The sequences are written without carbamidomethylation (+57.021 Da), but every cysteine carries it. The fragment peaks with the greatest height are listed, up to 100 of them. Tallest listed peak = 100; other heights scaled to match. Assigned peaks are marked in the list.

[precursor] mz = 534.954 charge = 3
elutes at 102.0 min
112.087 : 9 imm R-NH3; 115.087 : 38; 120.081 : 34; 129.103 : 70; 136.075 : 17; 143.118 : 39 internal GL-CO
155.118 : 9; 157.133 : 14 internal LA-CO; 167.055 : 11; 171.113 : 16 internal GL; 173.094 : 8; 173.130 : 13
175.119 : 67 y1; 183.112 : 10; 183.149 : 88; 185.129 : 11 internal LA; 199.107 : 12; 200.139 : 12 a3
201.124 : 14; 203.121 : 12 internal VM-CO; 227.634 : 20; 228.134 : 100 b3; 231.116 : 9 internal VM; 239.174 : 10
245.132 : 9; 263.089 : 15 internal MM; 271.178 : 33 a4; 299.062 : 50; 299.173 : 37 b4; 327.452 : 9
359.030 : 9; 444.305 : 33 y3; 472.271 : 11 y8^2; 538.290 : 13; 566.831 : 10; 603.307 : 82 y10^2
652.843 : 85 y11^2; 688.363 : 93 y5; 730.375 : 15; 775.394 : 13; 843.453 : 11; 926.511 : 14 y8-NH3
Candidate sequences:
1. GGLAVMMALAEDLRR (confidence 99%)
Modified residues: none
Elemental formula: C67H119N21O20S2
Calculated mass: 1601.8382 Da
Explained intensity: 58%
Cleavages seen: 7 of 14
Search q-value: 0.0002
Protein match: Succinyl-diaminopimelate desuccinylase (MXAN_6777, Q1CXH9)
Measured neutral mass: 1601.840 Da
Order not fixed by the main ion series: G1-L3, A8-A10, E11-D12, L13-R14

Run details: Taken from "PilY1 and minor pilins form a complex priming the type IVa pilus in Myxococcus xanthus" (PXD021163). The sample material stems from Myxococcus xanthus DK 1622. Sample conditions: strain: DK1622 derivative. enzyme=trypsin. Run on Q Exactive.